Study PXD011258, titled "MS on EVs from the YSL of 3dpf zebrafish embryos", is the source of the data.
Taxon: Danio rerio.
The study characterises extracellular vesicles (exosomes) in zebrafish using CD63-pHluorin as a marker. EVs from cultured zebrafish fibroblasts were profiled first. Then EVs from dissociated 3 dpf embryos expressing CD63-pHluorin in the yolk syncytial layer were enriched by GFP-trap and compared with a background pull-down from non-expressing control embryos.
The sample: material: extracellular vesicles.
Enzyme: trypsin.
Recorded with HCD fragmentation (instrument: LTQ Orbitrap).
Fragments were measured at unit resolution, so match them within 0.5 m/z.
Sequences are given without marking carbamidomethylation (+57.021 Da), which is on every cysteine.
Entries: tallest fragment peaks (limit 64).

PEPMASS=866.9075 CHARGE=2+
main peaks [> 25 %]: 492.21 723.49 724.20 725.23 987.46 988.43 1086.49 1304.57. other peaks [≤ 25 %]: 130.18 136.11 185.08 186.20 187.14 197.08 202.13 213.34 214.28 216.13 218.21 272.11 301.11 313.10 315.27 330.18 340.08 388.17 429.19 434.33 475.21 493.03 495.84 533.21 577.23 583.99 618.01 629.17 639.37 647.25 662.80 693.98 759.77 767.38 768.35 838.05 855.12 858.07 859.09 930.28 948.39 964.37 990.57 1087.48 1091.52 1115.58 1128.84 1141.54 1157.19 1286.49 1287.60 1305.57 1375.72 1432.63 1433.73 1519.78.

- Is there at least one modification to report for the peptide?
  The answer is yes: dioxidation on W6.

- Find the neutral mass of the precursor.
  M = (m/z − 1.00728) × 2 = 1731.800 Da.

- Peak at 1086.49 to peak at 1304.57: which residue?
  It works out to 218.08, which fits tryptophan (W) with dioxidation (residue mass 218.07).

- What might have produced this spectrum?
  - VNSGAW(+31.99)VGYQFPGYR (0.90)

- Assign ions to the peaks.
  imm. Y 136.11
a2 186.20
b2-NH3 197.08
b3 301.11
a4 330.18
b4-H2O 340.08
b5 429.19
y4-NH3 475.21
y4 492.21
y4+i 493.03
b6-H2O 629.17
y5 639.37
b6 647.25
y6 767.38
precursor-H2O(2+) 858.07
b9-H2O 948.39
y8 987.46
y8+i 988.43
y9 1086.49
y9+i 1087.48
y10-NH3 1287.60
y10 1304.57
y10+i 1305.57
y11 1375.72
y12 1432.63
y13 1519.78

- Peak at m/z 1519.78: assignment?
  Ion: y13. m/z: 1519.78. Corresponds to the last 13 residues (SGAWVGYQFPGYR), charge 1+.

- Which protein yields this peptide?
  Beta-crystallin A2 (cryba2b, Q45FX9), residues 145 to 159 (not unique: other genes encoding it, 1).